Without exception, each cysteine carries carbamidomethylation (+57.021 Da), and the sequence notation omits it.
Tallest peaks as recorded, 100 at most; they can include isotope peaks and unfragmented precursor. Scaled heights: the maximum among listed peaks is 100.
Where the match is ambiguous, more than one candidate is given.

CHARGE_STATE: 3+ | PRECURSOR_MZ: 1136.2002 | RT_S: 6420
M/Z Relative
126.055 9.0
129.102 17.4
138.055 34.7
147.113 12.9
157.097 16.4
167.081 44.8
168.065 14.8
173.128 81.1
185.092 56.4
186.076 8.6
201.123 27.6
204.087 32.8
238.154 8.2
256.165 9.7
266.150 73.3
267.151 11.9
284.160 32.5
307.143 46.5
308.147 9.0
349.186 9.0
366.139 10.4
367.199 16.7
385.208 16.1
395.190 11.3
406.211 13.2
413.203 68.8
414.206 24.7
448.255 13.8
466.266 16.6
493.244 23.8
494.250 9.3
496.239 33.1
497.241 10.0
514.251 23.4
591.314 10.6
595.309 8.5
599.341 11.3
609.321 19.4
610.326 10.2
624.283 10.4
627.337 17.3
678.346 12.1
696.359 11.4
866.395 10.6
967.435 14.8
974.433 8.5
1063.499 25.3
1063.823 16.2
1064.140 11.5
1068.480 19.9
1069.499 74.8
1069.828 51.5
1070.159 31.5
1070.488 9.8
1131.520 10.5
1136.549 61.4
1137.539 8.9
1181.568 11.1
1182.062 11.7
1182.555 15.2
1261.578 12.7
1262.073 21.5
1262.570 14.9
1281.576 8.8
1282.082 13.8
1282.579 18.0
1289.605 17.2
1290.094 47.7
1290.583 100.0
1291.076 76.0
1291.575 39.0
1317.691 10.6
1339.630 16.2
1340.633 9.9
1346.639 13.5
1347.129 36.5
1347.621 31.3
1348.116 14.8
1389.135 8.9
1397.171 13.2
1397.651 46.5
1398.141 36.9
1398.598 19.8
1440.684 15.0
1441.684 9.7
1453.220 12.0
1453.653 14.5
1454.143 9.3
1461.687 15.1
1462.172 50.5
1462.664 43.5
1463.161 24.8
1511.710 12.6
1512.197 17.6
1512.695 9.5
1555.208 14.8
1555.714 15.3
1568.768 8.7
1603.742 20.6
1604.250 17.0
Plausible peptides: not identified
Precursor neutral mass: 3405.579 Da

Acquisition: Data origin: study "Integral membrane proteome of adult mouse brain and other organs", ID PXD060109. Sample: Mus musculus. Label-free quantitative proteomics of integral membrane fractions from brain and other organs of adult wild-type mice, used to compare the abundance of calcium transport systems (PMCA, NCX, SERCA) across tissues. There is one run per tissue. Experimental condition: genotype: wild type; material: skeletal muscle; extract: integral membrane fraction (carbonate-extracted); time: adult. Enzyme: trypsin.